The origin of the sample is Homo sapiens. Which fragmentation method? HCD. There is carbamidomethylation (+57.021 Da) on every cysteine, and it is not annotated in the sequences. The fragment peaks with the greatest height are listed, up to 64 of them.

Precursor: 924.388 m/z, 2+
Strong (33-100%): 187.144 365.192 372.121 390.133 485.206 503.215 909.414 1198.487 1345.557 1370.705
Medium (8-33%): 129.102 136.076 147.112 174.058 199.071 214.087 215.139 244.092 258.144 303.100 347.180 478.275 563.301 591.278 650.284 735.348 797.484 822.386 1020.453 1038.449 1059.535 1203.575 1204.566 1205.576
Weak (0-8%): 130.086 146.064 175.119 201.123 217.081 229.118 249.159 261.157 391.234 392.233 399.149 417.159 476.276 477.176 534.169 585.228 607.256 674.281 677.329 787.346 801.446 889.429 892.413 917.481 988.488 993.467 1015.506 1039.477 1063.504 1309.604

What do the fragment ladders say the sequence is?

At charge 2+, a precursor m/z of 924.388 gives a neutral mass of 1846.761 Da.

Beginning at water plus a proton (19.018), read the y ions from the C-terminus:
y1 147.112: +128.094 = K
y(n) 476.276: +329.164 = a gap, not read here
y(n) 563.301: +87.025 = S
y(n) 735.348: +172.047 = perhaps D + G (order unknown)
y(n) 822.386: +87.038 = S
y(n) 909.414: +87.028 = S
y(n) 1038.449: +129.035 = E
y(n) 1198.487: +160.038 = C(+57.02)
y(n) 1345.557: +147.070 = F
Remaining mass between the last y ion and MH+: 502.21 = a gap, not read here

b series | from N-terminus | start H+ (1.007):
b1 174.058: +173.051 = M with the terminal +42.01
b2 303.100: +129.042 = E
b3 390.133: +87.033 = S
b4 503.215: +113.082 = L/I
b5 650.284: +147.069 = F

That gives [Acetyl]-MESLFCESS<172.047>S<329.164>K; these steps do not settle the rest. Mass does not tell L from I, so L stands for either.

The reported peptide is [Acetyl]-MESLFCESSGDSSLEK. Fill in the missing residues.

GD accounts for the 172.047 gap (calc. 172.048).
SLE accounts for the 329.164 gap (calc. 329.159).
The whole peptide comes to 1846.760 Da, against 1846.761 measured.

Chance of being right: 99%
Peaks accounted for: {"y1": 147.11, "y4": 476.28, "y5": 563.30, "y7": 735.35, "y8": 822.39, "y9": 909.41, "y10": 1038.45, "y11": 1198.49, "y12": 1345.56, "b1": 174.06, "b2": 303.10, "b3": 390.13, "b4": 503.22, "b5": 650.28, "y1-H2O": 129.10, "y1-NH3": 130.09, "y2-H2O": 258.14, "y10-H2O": 1020.45, "b3-H2O": 372.12, "b4-H2O": 485.21, "a1": 146.06, "ES-H2O internal": 199.07, "SL internal": 201.12, "ES internal": 217.08, "LF internal": 261.16}